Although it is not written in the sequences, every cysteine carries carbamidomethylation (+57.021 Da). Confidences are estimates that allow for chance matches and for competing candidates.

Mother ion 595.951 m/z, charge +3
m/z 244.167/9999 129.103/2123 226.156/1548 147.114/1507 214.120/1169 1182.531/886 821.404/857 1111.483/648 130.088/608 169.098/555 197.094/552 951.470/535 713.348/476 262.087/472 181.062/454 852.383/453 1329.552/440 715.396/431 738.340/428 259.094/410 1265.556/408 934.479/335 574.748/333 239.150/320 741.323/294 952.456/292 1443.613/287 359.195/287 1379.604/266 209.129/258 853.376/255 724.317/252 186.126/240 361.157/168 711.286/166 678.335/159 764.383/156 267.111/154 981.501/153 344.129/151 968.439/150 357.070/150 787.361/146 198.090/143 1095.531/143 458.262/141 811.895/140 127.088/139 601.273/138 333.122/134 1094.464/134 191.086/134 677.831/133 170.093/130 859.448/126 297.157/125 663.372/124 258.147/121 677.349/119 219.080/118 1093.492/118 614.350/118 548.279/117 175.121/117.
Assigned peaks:
y1-H2O	129.103
y1-NH3	130.088
y1	147.114
a2	186.126
internal M(+15.99)A-CO	191.086
b2-NH3	197.094
b2	214.120
internal M(+15.99)A	219.080
y2-H2O	226.156
y2	244.167
internal TGV	258.147
internal NM(+15.99)	262.087
internal HE	267.111
b3-CH4SO	297.157
internal NM(+15.99)A	333.122
b3-NH3	344.129
y3	359.195
b3	361.157
y4	458.262
y10^2	548.279
y6	614.350
y12^2	677.831
y12^2 iso1	678.335
y13^2	713.348
y7	715.396
y9	981.501
Proposed peptide: VNM(+15.99)ACVNHETGVVDPK, probability 99%
PTMs: oxidation on M3; Formula: C73H120N22O26S2; Bonds covered: 11 of 15; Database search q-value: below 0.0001; Observed mass: 1784.831 Da; Residues whose order the peaks leave open: V1-N2, C5-V6, H8-E9, G11-V12

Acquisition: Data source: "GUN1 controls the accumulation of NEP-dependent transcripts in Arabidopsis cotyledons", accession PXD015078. Source organism: Arabidopsis thaliana. Sample conditions: strain: Col-0; genotype: wild type; material: seedlings (cotyledons); treatment: lincomycin; time: 6 days after sowing; extract: soluble protein fraction. Digestion: trypsin. The measurements were made on Q Exactive.